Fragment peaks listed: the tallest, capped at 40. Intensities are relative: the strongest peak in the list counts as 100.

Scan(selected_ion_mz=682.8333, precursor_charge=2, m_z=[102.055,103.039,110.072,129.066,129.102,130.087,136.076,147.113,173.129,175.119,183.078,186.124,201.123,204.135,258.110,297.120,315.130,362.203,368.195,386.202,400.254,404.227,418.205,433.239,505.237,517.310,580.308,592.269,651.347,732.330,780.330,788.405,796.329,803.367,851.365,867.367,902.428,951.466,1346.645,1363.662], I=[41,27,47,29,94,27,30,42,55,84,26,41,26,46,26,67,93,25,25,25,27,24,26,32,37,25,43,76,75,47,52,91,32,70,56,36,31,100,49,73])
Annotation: y1 at 147.113 | y2 at 204.135 | y4 at 362.203 | y5 at 433.239 | y6 at 580.308 | y7 at 651.347 | y8 at 788.405 | y9 at 951.466 | b3 at 315.130 | y1-H2O at 129.102 | y1-NH3 at 130.087 | y2-H2O at 186.124 | b2-H2O at 183.078 | b3-H2O at 297.120 | a1 at 102.055 | int(AG) at 129.066 | imm(H) at 110.072 | imm(Y) at 136.076
ID: EANVYHAFAGTGK
Probability: 99%
Modifications: none
Formula: C61H89N17O19
Calculated mass: 1363.6521 Da
Share of listed intensity explained: 51%
Bonds covered: 9 of 12
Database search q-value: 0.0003
Protein match: Serine/threonine-protein kinase RIO1 (RIO1, Q12196)
Measured neutral mass: 1363.652 Da
Order taken from the database: E1-N3, G10-T11

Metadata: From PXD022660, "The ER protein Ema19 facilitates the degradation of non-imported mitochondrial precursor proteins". Organisms in this study: Chlamydomonas reinhardtii and Saccharomyces cerevisiae. The sample: material: cell lysate; medium: full medium with 2% glucose; extract: GFP-Trap co-immunoprecipitation, on-bead tryptic digest. The protease here was trypsin. Measured on Q Exactive HF. Peaks come from MaxQuant's processed lists, in which most multiply charged fragments are given as 1+.